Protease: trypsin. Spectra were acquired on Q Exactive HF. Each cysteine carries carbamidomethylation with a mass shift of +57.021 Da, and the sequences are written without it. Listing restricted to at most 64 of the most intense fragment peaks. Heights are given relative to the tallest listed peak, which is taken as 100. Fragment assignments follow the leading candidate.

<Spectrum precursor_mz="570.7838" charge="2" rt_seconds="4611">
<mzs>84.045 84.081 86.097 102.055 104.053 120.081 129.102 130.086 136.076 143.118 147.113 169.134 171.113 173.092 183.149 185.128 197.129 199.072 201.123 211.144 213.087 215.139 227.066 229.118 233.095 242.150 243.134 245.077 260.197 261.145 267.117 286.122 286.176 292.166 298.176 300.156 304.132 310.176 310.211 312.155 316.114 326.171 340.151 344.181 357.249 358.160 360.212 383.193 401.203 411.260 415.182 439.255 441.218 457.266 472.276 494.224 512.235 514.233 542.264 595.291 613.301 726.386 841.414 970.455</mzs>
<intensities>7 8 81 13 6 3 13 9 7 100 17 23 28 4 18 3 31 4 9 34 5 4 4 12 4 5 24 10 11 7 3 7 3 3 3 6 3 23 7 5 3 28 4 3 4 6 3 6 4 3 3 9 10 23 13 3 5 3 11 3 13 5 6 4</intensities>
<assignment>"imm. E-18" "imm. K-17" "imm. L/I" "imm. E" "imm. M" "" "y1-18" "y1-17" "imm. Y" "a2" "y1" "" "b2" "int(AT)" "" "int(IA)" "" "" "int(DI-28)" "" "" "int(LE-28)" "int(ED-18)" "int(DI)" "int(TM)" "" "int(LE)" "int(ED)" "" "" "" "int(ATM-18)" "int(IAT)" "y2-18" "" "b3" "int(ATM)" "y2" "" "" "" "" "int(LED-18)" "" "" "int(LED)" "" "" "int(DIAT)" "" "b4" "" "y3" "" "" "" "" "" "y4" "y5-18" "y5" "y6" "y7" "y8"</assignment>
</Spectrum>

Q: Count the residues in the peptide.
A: Peptide length = 10 residues.

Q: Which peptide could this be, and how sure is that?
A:
- GLEDIATMYK (confident)

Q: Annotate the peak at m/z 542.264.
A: What appears at m/z 542.264 is y4, namely the last 4 residues (TMYK), charge 1+.

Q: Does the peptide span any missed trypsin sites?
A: Missed sites: 0.

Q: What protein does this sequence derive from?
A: Catabolite control protein A (ccpA, P67655), residues 81 to 90.

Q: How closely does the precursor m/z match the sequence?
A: The mass error is -0.2 ppm, as the calculated m/z is 570.7839.